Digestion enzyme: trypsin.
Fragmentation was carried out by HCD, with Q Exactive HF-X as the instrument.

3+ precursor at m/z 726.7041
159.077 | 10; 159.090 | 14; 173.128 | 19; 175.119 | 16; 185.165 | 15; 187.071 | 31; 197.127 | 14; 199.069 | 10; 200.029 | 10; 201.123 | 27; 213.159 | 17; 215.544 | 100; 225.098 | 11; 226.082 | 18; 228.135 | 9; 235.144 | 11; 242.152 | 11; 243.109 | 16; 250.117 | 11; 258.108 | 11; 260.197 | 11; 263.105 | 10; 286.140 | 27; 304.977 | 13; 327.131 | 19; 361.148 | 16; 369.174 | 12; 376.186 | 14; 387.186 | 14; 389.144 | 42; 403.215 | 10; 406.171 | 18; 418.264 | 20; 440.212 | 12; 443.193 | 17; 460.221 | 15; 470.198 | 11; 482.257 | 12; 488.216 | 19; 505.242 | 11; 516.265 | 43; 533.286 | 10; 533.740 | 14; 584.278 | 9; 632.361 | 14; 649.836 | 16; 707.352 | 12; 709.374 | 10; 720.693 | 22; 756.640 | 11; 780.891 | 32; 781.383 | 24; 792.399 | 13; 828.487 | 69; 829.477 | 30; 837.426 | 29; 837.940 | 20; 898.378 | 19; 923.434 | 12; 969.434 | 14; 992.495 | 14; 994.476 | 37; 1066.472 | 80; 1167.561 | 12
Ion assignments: 201.123 = y4-NH3++; 225.098 = b2-H2O; 226.082 = b2-NH3; 243.109 = b2; 260.197 = y2; 286.140 = internal VDA; 376.186 = internal LFD; 387.186 = internal DASI; 389.144 = b3-NH3; 406.171 = b3; 418.264 = y4; 482.257 = internal PVVDA; 488.216 = b4-NH3; 505.242 = b4; 516.265 = y5-NH3; 533.286 = y5; 632.361 = y6; 649.836 = y12++; 707.352 = y13++; 720.693 = precursor-H2O+++; 780.891 = y14++; 828.487 = y8; 837.426 = y15++
Interpretation: QNYVLFDMTTHPVVDASIK
Assignment confidence: firm
Modified residues: none
Theoretical neutral mass: 2177.0827 Da
Precursor mass error: +3.6 ppm
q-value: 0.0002
Measured neutral mass: 2177.090 Da